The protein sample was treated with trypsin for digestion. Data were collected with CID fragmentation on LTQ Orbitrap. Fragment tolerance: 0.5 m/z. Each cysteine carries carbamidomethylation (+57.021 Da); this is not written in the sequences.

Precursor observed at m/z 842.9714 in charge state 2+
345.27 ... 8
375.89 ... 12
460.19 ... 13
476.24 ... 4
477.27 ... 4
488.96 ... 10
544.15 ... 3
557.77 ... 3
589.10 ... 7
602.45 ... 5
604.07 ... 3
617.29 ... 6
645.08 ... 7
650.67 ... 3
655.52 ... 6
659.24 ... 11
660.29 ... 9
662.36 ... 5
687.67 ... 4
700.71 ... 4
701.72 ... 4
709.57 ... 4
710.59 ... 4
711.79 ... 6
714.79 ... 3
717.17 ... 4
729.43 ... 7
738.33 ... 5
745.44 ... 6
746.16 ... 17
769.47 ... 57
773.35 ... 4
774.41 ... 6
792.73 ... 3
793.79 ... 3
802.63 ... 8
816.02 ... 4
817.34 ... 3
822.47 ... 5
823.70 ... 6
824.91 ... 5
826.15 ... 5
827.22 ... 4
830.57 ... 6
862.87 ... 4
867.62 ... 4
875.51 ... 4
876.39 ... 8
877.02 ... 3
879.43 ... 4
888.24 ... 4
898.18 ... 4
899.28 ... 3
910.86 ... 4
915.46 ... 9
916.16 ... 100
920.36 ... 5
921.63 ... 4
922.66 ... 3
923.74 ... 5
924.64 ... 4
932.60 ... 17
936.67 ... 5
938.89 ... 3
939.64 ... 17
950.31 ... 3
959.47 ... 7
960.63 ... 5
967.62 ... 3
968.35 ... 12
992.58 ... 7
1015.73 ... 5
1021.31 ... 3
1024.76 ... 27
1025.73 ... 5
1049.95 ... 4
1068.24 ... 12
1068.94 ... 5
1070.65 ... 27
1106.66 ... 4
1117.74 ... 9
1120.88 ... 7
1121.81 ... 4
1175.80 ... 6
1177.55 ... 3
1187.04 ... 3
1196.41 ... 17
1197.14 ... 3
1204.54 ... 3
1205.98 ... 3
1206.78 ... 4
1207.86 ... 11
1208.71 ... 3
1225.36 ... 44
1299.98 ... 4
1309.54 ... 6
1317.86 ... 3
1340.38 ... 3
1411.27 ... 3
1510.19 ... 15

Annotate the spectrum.
460.19 y4; 769.47 y7 +PLV; 1068.24 y10 +EVA; 1196.41 y11 +Q; 1309.54 y12 +I; 375.89 b3 +DFI; 488.96 b4 +I; 746.16 b6 +QE; 916.16 b8 +VA; 1225.36 b11 +PLV; 1340.38 b12 +D; 898.18 b8-H2O; 589.10 a5

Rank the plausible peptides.
DFIIQEVAPLVDAVR
Match confidence: high